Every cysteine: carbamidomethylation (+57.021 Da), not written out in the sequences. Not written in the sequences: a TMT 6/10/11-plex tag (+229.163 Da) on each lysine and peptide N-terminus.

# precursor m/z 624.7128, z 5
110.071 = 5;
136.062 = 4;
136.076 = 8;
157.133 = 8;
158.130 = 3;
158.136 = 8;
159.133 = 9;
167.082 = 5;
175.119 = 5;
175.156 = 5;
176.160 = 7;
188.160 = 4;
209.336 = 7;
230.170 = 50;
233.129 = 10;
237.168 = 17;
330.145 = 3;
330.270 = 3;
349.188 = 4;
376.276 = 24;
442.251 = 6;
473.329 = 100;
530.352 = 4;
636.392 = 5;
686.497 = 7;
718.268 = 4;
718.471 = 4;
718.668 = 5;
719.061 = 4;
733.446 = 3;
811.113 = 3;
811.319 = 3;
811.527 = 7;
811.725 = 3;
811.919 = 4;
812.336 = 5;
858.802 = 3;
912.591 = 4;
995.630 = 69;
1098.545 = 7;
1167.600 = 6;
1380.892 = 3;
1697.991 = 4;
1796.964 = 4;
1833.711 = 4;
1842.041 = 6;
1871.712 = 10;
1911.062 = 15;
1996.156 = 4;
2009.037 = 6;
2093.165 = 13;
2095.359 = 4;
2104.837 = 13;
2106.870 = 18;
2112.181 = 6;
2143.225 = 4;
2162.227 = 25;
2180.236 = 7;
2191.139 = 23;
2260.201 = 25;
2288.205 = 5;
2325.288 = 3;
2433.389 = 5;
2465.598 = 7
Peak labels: [(376.276, "y1"), (473.329, "y2"), (237.168, "y2(2+)"), (636.392, "y3"), (733.446, "y4"), (686.497, "b2"), (912.591, "b4"), (995.630, "b5-98"), (1697.991, "b11-98"), (1842.041, "b13-98"), (2009.037, "b14-98"), (110.071, "imm H"), (136.076, "imm Y"), (230.170, "cleaved tag")]
Best candidate: VKPET[+79.9663]PPRQSHSGS[+79.9663]IS[+79.9663]PYPK (0.45) / VKPET[+79.9663]PPRQSHS[+79.9663]GSIS[+79.9663]PYPK (0.20) / VKPETPPRQS[+79.9663]HSGS[+79.9663]IS[+79.9663]PYPK (0.10) / VKPETPPRQSHS[+79.9663]GS[+79.9663]IS[+79.9663]PYPK (0.10) / something else (0.15)
The doubt is over which residue is modified.
From protein: Serine/arginine repetitive matrix protein 2 (SRRM2, Q9UQ35)
Location: 979-998
Measured neutral mass: 3118.528 Da

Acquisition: Sampled organism(s): Homo sapiens. Conditions of this sample: strain: SPC2 induced pluripotent stem cell line; material: iPSC-derived alveolar epithelial type 2 cells; time: day 113 of differentiation; medium: CK+DCI medium, 3D Matrigel alveolospheres. The proteins had been digested by trypsin. The peptides were measured on Q Exactive HF-X. The peak lists were processed by MaxQuant, which moves fragments of known charge to their 1+ m/z.